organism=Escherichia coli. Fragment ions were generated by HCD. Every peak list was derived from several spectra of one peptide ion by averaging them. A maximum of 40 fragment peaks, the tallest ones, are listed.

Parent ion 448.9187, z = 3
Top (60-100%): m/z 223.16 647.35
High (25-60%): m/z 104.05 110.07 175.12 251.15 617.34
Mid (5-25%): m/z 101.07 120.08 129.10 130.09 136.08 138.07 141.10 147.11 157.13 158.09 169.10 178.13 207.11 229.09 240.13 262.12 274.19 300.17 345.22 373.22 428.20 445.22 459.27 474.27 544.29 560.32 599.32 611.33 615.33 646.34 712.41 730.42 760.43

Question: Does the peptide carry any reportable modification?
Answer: None to report.

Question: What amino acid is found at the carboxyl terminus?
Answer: Arginine, written R.

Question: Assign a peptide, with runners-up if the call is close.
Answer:
- KGMQVALGTNAVR (prob. 99%)

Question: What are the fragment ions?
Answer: {"y6+": 617.34, "y1+": 175.12, "M immonium": 104.05, "b6+": 615.33, "b5+": 544.29, "y6-H2O+": 599.32, "y7+": 730.42, "b4+": 445.22, "y4+": 459.27, "y3+": 345.22, "b2-NH3+": 169.10, "y7-H2O+": 712.41, "y5+": 560.32, "b4-NH3+": 428.20, "y1-NH3+": 158.09, "y2+": 274.19, "Q immonium": 101.07, "y6-H2O++": 300.17}

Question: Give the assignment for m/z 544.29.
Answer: m/z 544.29, ion b5+, the first 5 residues (KGMQV), charge 1+.

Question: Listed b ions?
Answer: b4, b5 and b6.

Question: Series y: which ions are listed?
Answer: y1, y2, y3, y4, y5, y6 and y7.